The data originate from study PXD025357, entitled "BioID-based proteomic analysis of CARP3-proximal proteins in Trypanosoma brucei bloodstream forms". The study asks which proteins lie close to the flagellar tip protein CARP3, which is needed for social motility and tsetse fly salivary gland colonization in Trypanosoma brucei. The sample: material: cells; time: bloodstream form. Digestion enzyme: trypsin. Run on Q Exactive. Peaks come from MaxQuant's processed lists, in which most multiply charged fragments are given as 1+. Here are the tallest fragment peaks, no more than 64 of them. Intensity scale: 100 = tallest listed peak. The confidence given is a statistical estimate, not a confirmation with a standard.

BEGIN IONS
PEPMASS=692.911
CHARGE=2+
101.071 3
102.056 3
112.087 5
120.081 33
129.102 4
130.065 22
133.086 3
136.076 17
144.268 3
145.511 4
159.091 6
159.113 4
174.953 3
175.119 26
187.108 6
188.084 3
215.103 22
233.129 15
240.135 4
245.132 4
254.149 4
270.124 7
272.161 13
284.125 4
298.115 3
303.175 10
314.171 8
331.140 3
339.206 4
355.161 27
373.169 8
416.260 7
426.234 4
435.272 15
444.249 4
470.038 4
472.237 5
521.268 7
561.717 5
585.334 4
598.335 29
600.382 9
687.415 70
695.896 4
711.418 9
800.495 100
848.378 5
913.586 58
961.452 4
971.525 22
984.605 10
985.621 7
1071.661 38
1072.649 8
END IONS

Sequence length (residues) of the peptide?
Number of residues: 13.

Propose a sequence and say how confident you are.
VDVSAILSALLQR [0.99]

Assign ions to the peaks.
175.119 is y1, 303.175 is y2, 416.260 is y3, 600.382 is y5, 687.415 is y6, 800.495 is y7, 913.586 is y8, 984.605 is y9, 1071.661 is y10, 215.103 is b2, 314.171 is b3, 472.237 is b5, 585.334 is b6, 187.108 is a2, 254.149 is int. SAI-18, 272.161 is int. SAI, 373.169 is int. DVSA, 101.071 is Imm-Q, 112.087 is Imm-R-17

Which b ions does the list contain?
b2, b3, b5 and b6.